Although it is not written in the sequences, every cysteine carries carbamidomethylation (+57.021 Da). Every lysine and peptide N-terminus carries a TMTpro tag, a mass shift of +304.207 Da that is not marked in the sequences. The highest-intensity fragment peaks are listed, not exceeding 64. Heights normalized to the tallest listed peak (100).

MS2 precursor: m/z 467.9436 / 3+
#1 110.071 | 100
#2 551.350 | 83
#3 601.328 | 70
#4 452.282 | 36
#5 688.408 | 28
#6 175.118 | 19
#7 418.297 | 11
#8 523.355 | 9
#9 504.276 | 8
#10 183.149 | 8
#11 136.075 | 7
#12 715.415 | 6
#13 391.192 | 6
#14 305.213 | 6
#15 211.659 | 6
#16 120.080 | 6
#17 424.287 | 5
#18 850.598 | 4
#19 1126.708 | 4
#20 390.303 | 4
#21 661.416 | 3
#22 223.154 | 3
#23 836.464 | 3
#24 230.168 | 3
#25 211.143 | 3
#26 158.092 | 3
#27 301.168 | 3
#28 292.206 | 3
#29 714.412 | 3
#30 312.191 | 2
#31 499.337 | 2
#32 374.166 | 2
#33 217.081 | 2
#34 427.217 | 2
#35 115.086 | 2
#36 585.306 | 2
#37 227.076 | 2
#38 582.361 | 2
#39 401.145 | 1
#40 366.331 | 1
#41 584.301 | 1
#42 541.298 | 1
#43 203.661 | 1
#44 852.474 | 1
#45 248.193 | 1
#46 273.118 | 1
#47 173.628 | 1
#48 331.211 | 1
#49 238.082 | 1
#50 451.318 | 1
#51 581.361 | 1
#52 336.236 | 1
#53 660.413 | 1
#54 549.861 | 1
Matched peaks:
175.118	y1 +R
391.192	y3 +TD
504.276	y4 +L
601.328	y5 +P
301.168	y5(2+)
714.412	y6 +L
452.282	b1 +F
551.350	b2 +V
688.408	b3 +H
158.092	y1-NH3
273.118	y2-NH3
374.166	y3-NH3
584.301	y5-NH3
424.287	a1
523.355	a2
660.413	a3
183.149	int(LP-CO)
211.143	int(LP)
217.081	int(TD)
312.191	int(PLT)
427.217	int(PLTD)
110.071	imm(H)
120.080	imm(F)
305.213	whole tag
Best match: FVHLPLTDR
Probability: 0.99
Next best: nothing close
Mods: only the fixed ones; Calculated monoisotopic mass: 1400.8101 Da; Precursor error: -0.8 ppm; Share of listed intensity explained: 83%; Cleavages seen: 7 of 8; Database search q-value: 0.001

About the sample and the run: The enzyme used for digestion was trypsin. Spectra from Orbitrap Exploris 480. The peak lists were processed by MaxQuant, which moves fragments of known charge to their 1+ m/z.